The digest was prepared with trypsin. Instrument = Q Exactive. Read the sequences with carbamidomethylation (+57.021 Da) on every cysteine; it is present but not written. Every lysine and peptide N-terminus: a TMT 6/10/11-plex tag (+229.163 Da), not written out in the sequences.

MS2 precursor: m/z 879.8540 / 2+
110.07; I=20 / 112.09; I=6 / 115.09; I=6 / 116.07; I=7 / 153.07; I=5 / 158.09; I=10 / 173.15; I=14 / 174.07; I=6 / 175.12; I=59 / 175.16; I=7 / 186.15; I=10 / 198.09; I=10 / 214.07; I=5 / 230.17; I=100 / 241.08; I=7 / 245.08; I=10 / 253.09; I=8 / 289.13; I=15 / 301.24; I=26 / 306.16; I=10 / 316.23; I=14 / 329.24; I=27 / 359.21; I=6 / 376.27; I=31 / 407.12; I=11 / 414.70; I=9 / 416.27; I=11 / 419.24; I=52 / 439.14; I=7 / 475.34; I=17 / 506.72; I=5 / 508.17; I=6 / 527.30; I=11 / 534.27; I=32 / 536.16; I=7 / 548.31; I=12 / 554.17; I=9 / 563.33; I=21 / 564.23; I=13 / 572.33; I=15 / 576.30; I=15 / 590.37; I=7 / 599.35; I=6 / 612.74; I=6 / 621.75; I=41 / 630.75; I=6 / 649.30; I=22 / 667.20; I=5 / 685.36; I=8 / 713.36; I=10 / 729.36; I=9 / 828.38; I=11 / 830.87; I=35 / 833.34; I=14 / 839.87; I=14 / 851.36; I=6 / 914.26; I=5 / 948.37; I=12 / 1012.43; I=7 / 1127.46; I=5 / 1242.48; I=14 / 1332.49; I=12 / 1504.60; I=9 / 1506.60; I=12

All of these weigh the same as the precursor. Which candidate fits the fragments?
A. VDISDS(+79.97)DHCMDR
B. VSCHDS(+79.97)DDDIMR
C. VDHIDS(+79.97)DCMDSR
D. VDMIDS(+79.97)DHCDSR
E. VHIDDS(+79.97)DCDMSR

VSCHDS(+79.97)DDDIMR, choice B. b and y ions matched: 2 for A, 10 for B, 2 for C, 3 for D and 2 for E.

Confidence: very high, 99%
Marked peaks: 110.07 [imm(H)]; 112.09 [imm(R-NH3)]; 158.09 [y1-NH3]; 175.12 [y1]; 230.17 [cleaved tag]; 253.09 [internal HD]; 289.13 [y2-NH3]; 301.24 [a1]; 306.16 [y2]; 329.24 [b1]; 416.27 [b2]; 419.24 [y3]; 506.72 [b7-H3PO4++]; 534.27 [y4]; 548.31 [a3]; 564.23 [b8-H3PO4++]; 576.30 [b3]; 621.75 [b9-H3PO4++]; 649.30 [y5]; 685.36 [a4]; 713.36 [b4]; 828.38 [b5]; 830.87 [parent-H3PO4++]; 833.34 [y7-H3PO4]; 948.37 [y8-H3PO4]; 1012.43 [b7-H3PO4]; 1127.46 [b8-H3PO4]; 1242.48 [b9-H3PO4]; 1332.49 [y11-H3PO4]